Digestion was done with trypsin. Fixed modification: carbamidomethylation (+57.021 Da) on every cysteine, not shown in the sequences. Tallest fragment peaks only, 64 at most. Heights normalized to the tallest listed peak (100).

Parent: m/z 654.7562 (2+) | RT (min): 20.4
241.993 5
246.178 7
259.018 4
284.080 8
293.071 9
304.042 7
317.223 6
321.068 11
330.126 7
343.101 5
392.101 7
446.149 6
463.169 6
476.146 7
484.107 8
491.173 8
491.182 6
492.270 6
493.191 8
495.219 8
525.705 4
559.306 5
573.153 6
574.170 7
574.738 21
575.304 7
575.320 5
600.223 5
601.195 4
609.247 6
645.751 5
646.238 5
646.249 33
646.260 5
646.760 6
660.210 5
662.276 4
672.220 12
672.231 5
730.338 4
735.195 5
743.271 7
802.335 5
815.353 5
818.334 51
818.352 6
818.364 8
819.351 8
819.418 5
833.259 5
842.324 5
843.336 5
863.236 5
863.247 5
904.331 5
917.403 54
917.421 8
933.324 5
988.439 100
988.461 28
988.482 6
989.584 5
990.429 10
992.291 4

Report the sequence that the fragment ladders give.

Taking the precursor at m/z 654.7562 with its charge of 2+, we get a neutral mass of 1307.498 Da.

y ladder, starting at 19.018 for water plus a proton, read from the C-terminus:
y2 246.178: +227.160 = perhaps K + V (order unknown)
y ion 575.304: +329.126 = a gap, not read here
y ion 818.334: +243.030 = Y(+79.97)
y ion 917.403: +99.069 = V
y ion 988.439: +71.036 = A
Subtract the last y ion from the whole peptide (MH+): 320.07 = a mass that would fit C(+57.02) + C(+57.02)

b series, read from the N-terminus, beginning at a proton (1.007):
b2 321.068: +320.061 = a mass that would fit C(+57.02) + C(+57.02)
b3 392.101: +71.033 = A
b4 491.173: +99.072 = V
b ion 863.247: +372.074 = a gap, not read here
b ion 992.291: +129.044 = E
Subtracting water and the last b ion from MH+: 298.20 = a gap, not read here

From b 863.247, y 575.304 and the neutral mass: 129.04 = E
From b 992.291, y 246.178 and the neutral mass: 71.04 = A

These steps get as far as <320.061>AVY[Phospho]EEA<227.160>, leaving the gaps open.

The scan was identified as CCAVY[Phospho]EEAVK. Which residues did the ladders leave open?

C[Carbamidomethyl]C[Carbamidomethyl] accounts for the 320.061 gap (calc. 320.061).
VK accounts for the 227.160 gap (calc. 227.163).
Calculated mass 1307.493 Da; observed 1307.498 Da.

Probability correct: 99%
Marked peaks:
y(2)	246.178
y(5)	575.304
y(6)	818.334
y(7)	917.403
y(8)	988.439
y(9)++	574.738
b(2)	321.068
b(3)	392.101
b(4)	491.173
b(6)	863.247
b(7)	992.291
a(2)	293.071
precursor-H2O++	645.751
precursor-NH3++	646.238
internal CAVY[Phospho]	574.170